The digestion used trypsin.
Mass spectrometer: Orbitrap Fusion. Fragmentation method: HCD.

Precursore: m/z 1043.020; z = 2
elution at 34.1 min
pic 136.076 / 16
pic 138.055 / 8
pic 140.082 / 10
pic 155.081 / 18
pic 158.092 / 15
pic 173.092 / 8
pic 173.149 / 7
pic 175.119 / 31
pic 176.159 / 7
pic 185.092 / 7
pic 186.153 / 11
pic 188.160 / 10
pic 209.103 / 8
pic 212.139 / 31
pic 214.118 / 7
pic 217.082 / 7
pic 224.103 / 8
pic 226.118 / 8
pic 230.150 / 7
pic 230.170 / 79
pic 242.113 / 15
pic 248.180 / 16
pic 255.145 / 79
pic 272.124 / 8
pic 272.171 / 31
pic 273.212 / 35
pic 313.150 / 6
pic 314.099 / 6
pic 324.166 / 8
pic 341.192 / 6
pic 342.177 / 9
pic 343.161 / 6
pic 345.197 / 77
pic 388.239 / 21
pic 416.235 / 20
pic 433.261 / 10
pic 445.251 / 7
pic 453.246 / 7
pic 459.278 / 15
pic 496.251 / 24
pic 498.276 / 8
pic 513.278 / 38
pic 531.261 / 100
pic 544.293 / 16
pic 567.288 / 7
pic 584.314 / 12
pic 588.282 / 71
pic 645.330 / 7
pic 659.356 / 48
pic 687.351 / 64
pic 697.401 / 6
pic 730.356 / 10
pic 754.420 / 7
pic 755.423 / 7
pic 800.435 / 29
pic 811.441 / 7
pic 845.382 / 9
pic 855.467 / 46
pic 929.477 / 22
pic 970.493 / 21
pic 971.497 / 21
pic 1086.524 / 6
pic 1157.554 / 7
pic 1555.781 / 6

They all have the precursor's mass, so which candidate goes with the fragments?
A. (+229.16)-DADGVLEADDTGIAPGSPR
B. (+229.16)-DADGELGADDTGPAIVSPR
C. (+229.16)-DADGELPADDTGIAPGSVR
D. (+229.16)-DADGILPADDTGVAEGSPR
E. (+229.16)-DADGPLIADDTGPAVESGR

(+229.16)-DADGVLEADDTGIAPGSPR (A). Matched ions (b and y): 15 for A, 6 for B, 5 for C, 6 for D and 5 for E.

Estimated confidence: 99%
Peak assignments: {"175.119": "y1+", "272.171": "y2+", "513.278": "y5+", "584.314": "y6+", "697.401": "y7+", "754.420": "y8+", "855.467": "y9+", "970.493": "y10+", "345.197": "b1+", "416.235": "b2+", "531.261": "b3+", "588.282": "b4+", "687.351": "b5+", "800.435": "b6+", "929.477": "b7+", "158.092": "y1-NH3+", "255.145": "y2-NH3+", "341.192": "y3-H2O+", "342.177": "y3-NH3+", "496.251": "y5-NH3+", "567.288": "y6-NH3+", "388.239": "a2+", "659.356": "a5+", "155.081": "PG internal", "185.092": "SP internal", "217.082": "DT internal", "224.103": "PGS-H2O internal", "226.118": "APG internal", "242.113": "PGS internal", "272.124": "DGV internal", "313.150": "APGS internal", "343.161": "ADGV internal", "230.170": "intact tag", "971.497": "y10+ 13C"}